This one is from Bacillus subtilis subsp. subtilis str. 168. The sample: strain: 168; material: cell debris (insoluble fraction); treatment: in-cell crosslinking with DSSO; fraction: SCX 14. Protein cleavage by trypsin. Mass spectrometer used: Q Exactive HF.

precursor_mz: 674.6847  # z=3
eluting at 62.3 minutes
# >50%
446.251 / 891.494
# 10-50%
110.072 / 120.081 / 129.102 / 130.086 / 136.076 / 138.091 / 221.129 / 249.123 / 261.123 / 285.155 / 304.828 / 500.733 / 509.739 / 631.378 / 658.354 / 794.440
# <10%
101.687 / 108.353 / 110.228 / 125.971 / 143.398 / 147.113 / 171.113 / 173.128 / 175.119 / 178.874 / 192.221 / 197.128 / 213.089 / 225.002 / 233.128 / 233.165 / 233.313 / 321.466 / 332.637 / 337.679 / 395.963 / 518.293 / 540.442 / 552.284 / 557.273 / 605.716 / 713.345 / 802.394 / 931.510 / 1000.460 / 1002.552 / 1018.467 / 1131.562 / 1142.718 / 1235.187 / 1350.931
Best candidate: GDKDLTTADTIPYLGNISK [probable, 90%]
Mods: none
Formula: C88H144N22O32
Monoisotopic mass: 2021.0317 Da
Mass error: +0.3 ppm
Backbone bonds with an ion: 7 of 18
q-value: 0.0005
From protein: Putative membrane protein YdgH (ydgH, P96706)
Location: 418-436
Observed mass: 2021.032 Da
Order not shown by the fragments: G1-A8, D9-T10, G15-S18
Identified fragments:
- y1-18, 129.102
- y1-17, 130.086
- Imm-Y, 136.076
- y1, 147.113
- int LG, 171.113
- int PY-28, 233.128
- int PY, 261.123
- int LGN, 285.155
- y8^2+, 446.251
- b10-18^2+, 500.733
- b10^2+, 509.739
- y5, 518.293
- b11-18^2+, 557.273
- y6, 631.378
- int PYLGNI, 658.354
- b7-18, 713.345
- y7, 794.440
- b8, 802.394
- y8, 891.494
- b10-18, 1000.460
- b10, 1018.467
- b11, 1131.562